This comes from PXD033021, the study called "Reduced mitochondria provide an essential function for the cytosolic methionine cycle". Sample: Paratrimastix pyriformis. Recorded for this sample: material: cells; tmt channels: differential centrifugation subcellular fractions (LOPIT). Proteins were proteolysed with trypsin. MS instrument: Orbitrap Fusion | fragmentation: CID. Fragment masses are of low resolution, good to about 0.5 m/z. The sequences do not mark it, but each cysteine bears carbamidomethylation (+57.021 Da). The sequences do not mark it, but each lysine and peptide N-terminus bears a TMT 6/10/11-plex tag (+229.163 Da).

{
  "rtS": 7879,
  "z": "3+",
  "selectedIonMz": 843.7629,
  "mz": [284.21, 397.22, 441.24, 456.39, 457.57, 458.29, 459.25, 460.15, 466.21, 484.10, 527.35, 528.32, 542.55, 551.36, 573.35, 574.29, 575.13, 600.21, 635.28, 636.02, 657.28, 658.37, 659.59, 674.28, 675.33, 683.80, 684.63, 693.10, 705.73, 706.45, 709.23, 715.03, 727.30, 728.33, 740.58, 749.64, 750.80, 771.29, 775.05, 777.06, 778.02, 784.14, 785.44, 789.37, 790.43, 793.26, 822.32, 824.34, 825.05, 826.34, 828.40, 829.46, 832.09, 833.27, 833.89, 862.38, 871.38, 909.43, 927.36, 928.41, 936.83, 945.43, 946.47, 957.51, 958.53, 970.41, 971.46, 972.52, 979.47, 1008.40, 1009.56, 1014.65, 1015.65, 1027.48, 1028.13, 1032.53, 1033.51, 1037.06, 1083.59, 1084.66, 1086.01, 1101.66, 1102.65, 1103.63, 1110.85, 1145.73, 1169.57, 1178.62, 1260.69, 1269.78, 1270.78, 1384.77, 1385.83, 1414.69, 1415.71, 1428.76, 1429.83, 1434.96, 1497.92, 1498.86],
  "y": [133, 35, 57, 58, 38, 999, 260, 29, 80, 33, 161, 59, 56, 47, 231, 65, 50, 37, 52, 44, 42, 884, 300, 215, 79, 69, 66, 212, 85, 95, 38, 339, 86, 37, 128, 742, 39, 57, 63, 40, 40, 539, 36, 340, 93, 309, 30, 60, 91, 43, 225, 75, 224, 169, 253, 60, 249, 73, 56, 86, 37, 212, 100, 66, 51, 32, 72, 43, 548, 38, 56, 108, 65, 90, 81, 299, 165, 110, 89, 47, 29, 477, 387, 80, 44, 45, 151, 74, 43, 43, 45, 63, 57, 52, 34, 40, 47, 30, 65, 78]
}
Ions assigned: 441.24 y4-NH3, 456.39 b2, 458.29 y4, 459.25 y4 isotope, 527.35 b3, 528.32 b3 isotope, 573.35 y5 or y11^2, 658.37 b4, 674.28 y6, 675.33 y6 isotope, 693.10 b12^2, 715.03 y14^2, 740.58 b13-H2O^2, 749.64 b13^2, 784.14 b14-H2O^2, 789.37 y7, 790.43 y7 isotope, 793.26 b14^2, 828.40 y8-H2O, 833.89 b15-H2O^2 or b15-NH3^2, 871.38 b16^2, 928.41 b17^2 or y9-NH3, 945.43 y9, 946.47 y9 isotope, 957.51 b7, 958.53 b7 isotope, 979.47 b18^2, 1014.65 b8, 1015.65 b8 isotope, 1027.48 b19-H2O^2, 1032.53 y10, 1033.51 y10 isotope, 1083.59 b9-H2O, 1084.66 b9-H2O isotope, 1101.66 b9, 1102.65 b9 isotope, 1169.57 b22-H2O^2 or b22-NH3^2, 1260.69 y12, 1269.78 b11, 1384.77 b12, 1385.83 b12 isotope, 1428.76 y14, 1497.92 b13
Best hit: LLAMPSDGSPADLSVGDTDPSVR - very strong, 99%
Molecular formula: C104[13C]4H178N27[15N]O39S
Monoisotopic mass: 2528.2631 Da
Precursor error: +1.5 ppm
Matched intensity: 72%
Bond coverage: 14 of 22
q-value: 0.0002
Measured neutral mass: 2528.267 Da
Order taken from the database: L1-L2, P5-D7, P10-A11, V15-G16, P20-R23